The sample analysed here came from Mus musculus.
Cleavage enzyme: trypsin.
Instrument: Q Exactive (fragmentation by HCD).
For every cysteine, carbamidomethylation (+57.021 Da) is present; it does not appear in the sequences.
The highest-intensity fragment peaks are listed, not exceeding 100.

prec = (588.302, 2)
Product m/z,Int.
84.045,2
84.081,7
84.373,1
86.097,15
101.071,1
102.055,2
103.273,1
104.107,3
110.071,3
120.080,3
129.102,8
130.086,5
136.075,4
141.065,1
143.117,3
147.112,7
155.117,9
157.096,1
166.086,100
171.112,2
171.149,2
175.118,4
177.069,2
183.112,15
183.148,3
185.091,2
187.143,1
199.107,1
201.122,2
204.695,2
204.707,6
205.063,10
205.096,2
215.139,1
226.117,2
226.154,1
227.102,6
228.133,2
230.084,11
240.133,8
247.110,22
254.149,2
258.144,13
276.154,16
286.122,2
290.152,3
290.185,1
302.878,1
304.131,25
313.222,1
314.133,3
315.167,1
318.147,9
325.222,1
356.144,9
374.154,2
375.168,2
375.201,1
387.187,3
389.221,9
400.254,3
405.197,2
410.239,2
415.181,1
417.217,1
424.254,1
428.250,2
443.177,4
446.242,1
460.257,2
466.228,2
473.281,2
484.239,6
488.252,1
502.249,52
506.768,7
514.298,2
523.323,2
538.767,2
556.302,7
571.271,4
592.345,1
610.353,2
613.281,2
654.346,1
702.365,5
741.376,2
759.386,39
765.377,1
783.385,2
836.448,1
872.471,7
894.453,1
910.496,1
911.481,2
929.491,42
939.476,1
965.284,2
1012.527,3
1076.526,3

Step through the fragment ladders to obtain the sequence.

Charge 2+ and m/z 588.302 put the neutral mass of the precursor at 1174.589 Da.

From the C-terminus, the y series, with water plus one proton (19.018) as its origin:
y1 147.112: +128.094 = K
y2 276.154: +129.042 = E
y3 405.197: +129.043 = E
y4 502.249: +97.052 = P
y6 702.365: +200.116 = a gap, perhaps L/I + S, or T + V
y7 759.386: +57.021 = G
y8 872.471: +113.085 = L/I
y9 929.491: +57.020 = G
y10 1076.526: +147.035 = M(+15.99)
Final y -> MH+: 99.07 = V

b series, read from the N-terminus, beginning at a proton (1.007):
b2 247.110: +246.103 = a gap, perhaps M(+15.99) + V
b3 304.131: +57.021 = G
b4 417.217: +113.086 = L/I

Result: VM[+15.9949]GLG{200.116}PEEK, incomplete where a mass is shown. Read L as L or I.

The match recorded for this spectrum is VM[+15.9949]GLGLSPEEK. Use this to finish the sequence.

Gap 200.116 -> LS (200.116)
Peptide mass: 1174.590 Da (calculated).

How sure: 99%
Labelled peaks: 147.112 (y1), 276.154 (y2), 405.197 (y3), 502.249 (y4), 702.365 (y6), 759.386 (y7), 872.471 (y8), 929.491 (y9), 1076.526 (y10), 538.767 (y10++), 247.110 (b2), 304.131 (b3), 417.217 (b4), 129.102 (y1-H2O), 130.086 (y1-NH3), 258.144 (y2-H2O), 387.187 (y3-H2O), 484.239 (y4-H2O), 571.271 (y5-H2O), 741.376 (y7-H2O), 911.481 (y9-H2O), 1012.527 (y10-CH4SO), 506.768 (y10-CH4SO++), 183.112 (b2-CH4SO), 240.133 (b3-CH4SO), 286.122 (b3-H2O), 410.239 (b5-CH4SO), 523.323 (b6-CH4SO), 610.353 (b7-CH4SO), 836.448 (b9-CH4SO), 389.221 (a4), 556.302 (prec-CH4SO++), 143.117 (internal-GL-CO), 157.096 (internal-SP-CO), 171.112 (internal-GL), 177.069 (internal-M[+15.9949]G-CO), 185.091 (internal-SP), 199.107 (internal-PE-CO), 201.122 (internal-LS), 205.063 (internal-M[+15.9949]G), 227.102 (internal-PE), 228.133 (internal-GLG), 314.133 (internal-SPE), 318.147 (internal-M[+15.9949]GL), 356.144 (internal-PEE), 375.168 (internal-M[+15.9949]GLG), 443.177 (internal-SPEE), 84.045 (Imm-E-H2O), 84.081 (Imm-K-NH3), 86.097 (Imm-L/I), 102.055 (Imm-E)